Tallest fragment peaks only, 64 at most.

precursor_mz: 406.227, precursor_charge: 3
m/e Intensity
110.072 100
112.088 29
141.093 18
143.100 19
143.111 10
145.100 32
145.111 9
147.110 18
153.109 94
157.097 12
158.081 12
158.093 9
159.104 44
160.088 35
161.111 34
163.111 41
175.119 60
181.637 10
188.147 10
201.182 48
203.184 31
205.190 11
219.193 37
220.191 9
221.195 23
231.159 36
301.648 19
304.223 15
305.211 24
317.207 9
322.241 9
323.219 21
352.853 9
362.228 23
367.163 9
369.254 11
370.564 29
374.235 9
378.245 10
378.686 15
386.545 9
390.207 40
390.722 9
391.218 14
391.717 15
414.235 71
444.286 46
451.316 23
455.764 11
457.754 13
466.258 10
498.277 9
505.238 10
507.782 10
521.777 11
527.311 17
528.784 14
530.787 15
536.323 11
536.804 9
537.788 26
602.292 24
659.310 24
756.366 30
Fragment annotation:
  414.235 b(5)++
  175.119 y(1)+
  390.207 y(3)+
  231.159 b(1)++
  756.366 y(7)+
  112.088 imm(R-NH3)
  602.292 y(5)+
  659.310 y(6)+
  305.211 intact tag
  301.648 y(5)++
  378.686 y(7)++
  457.754 b(6)++
  521.777 b(7)++
  505.238 y(4)+
  367.163 int PGPD
  158.093 y(1)-NH3+
Sequence: [iTRAQ8plex]-RPGPDSQR
Posterior probability: 99%
Lower-ranked matches: none close
Mods: an iTRAQ 8-plex tag on the N-terminus; Theoretical neutral mass: 1215.6627 Da; Share of listed intensity explained: 29%; Cleavages seen: 7 of 7; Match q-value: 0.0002; From protein: Putative phosphite transport system-binding protein ptxB (C7M84_003616, A0A3R7MAV0); Species: Penaeus vannamei; Order taken from the database: none

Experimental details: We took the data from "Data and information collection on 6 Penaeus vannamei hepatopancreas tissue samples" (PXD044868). The specimen is from Penaeus vannamei. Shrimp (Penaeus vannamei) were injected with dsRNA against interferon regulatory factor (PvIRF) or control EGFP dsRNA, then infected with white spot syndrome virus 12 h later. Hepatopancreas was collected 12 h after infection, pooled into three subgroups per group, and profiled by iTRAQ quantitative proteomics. Sample details: material: hepatopancreas; treatment: white spot syndrome virus infection; time: 12 h post infection. Protein digestion was performed with trypsin. Spectra were acquired on Q Exactive HF.